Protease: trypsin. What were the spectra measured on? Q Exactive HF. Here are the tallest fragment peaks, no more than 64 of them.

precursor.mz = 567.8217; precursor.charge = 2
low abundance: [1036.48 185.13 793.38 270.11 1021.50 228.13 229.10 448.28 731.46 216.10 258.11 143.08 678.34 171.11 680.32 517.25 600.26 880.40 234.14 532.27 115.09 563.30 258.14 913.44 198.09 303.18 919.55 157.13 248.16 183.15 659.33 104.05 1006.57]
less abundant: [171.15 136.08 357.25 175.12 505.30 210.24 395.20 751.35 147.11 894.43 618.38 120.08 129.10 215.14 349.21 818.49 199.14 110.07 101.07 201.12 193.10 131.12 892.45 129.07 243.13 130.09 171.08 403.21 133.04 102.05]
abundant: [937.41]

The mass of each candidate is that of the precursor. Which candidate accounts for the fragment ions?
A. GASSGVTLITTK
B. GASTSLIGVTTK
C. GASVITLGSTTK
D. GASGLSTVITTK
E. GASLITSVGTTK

Candidate B.

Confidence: near certain, 99%
Peak identities: a2 (101.07), b2 (129.07), y1-H2O (129.10), y1-NH3 (130.09), y1 (147.11), b3-H2O (198.09), b3 (216.10), y2 (248.16), int(GVT) (258.14), y3 (349.21), y4 (448.28), y5 (505.30), b6 (517.25), y6 (618.38), y7 (731.46), y8 (818.49), y9 (919.55), y10 (1006.57)